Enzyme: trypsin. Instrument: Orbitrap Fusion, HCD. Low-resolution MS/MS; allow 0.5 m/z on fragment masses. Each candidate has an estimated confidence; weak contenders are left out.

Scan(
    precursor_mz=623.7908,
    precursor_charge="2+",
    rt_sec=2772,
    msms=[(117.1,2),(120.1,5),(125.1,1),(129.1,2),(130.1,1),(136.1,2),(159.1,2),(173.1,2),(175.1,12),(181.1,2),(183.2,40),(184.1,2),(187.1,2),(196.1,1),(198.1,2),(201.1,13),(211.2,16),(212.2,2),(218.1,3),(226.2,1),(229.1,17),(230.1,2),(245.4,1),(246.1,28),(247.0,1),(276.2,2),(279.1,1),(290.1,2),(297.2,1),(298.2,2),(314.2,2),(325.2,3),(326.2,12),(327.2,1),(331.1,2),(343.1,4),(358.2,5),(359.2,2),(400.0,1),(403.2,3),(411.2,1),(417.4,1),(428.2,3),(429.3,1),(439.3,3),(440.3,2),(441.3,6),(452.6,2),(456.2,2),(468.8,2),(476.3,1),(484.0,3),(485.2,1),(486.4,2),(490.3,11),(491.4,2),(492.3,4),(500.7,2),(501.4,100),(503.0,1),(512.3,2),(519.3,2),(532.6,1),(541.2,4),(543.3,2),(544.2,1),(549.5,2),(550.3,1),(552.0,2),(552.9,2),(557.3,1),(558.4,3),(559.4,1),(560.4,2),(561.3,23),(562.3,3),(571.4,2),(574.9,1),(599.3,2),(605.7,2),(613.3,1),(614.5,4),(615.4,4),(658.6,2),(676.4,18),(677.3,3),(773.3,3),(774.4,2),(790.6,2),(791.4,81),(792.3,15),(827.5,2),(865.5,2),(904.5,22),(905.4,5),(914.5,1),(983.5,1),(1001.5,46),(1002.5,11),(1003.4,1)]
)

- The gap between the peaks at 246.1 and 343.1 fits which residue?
  The distance between the peaks is 97.0, which fits the residue mass of proline (P), 97.1.

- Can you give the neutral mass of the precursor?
  Evaluating 2 × (m/z − 1.00728) gives 1245.567 Da.

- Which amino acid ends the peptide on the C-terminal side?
  Arginine, symbol R.

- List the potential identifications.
  MNPIDDASLDR - almost certain, 99%

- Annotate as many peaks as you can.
  y1 (175.1) | y3 (403.2) | y4 (490.3) | y5 (561.3) | y6 (676.4) | y7 (791.4) | y8 (904.5) | y9 (1001.5) | y9++ (501.4) | y10++ (558.4) | b2 (246.1) | b3 (343.1) | y7-H2O (773.3) | b2-NH3 (229.1) | b3-H2O (325.2) | b3-NH3 (326.2) | b4-NH3 (439.3) | b8-NH3 (827.5) | a2 (218.1) | a4 (428.2) | y4 isotope (491.4) | y5 isotope (562.3) | y6 isotope (677.3) | y7 isotope (792.3) | y8 isotope (905.4) | y9 isotope (1002.5)

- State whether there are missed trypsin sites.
  No missed cleavages.

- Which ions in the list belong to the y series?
  y1, y3, y4, y5, y6, y7, y8, y9 and y10.

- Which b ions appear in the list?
  b2 and b3.

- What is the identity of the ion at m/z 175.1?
  Peak m/z 175.1 -> y1: the last residue (R), charge 1+.